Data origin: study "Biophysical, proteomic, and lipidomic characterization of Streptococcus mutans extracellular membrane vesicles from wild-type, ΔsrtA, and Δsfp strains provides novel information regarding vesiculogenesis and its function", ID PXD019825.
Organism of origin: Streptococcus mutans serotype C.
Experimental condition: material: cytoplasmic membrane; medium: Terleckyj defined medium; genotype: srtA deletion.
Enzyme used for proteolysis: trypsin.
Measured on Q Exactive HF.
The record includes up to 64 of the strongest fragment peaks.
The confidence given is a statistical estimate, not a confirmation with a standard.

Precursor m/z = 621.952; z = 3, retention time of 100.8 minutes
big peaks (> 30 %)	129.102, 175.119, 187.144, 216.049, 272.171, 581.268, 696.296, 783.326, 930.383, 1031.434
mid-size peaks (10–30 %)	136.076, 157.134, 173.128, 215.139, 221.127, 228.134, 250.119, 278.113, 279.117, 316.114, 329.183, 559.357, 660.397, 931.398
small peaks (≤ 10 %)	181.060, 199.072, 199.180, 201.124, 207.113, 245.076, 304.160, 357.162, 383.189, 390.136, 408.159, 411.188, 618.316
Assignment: EDALFGSLTFSDNYER, firm
Mods: none
Monoisotopic mass: 1862.8323 Da
Peak labels: 136.076: imm Y, 173.128: int. SL-CO, 175.119: y1, 187.144: int. LT-CO, 201.124: int. SL, 215.139: int. LT, 245.076: b2, 250.119: int. NY-CO, 278.113: int. NY, 304.160: y2, 316.114: b3, 411.188: b4-H2O, 581.268: y4, 696.296: y5, 783.326: y6, 930.383: y7, 1031.434: y8